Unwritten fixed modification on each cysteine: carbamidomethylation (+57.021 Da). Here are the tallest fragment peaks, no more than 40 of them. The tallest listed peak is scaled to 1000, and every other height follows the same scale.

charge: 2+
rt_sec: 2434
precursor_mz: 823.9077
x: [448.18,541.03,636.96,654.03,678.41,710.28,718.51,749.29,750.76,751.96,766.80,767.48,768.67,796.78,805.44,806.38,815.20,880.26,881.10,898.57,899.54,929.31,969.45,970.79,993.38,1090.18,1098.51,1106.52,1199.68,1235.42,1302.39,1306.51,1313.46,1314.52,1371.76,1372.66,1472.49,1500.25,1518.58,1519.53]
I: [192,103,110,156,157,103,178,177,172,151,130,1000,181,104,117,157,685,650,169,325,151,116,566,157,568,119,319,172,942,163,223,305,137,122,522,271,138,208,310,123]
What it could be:
1) NLLAEICDPQAFQK: 90%
Mass error: -7.6 ppm; Intensity explained: 25%; Cleavages seen: 7 of 13; Source protein: Twitching motility protein (Amuc_0166, B2ULW6); Precursor neutral mass: 1645.801 Da
Fragment ions:
541.03: b5+
654.03: y11++ or b6+
710.28: y12++
718.51: y6+
766.80: y13++
815.20: prec-H2O++
929.31: b8+
993.38: y8+
1106.52: y9+
1235.42: y10+
1306.51: y11+

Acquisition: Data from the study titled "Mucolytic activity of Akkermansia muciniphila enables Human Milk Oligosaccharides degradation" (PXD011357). The origin of the sample is Akkermansia muciniphila ATCC BAA-835. Cell pellets lysed in SDS/DTT buffer by sonication; 40 µg protein run on a Bis-Tris gel, each lane cut into 3 slices, in-gel trypsin digestion; nLC-MS/MS on LTQ-Orbitrap XL, MaxQuant label-free quantification. The sample: strain: Muc T (ATCC BAA-835); material: cells; genotype: wild type; medium: basal medium with 0.5% purified mucin; time: 15 h. Digested with trypsin. MS2 fragmentation method: CID. MS2 resolution: low (0.5 m/z tolerance).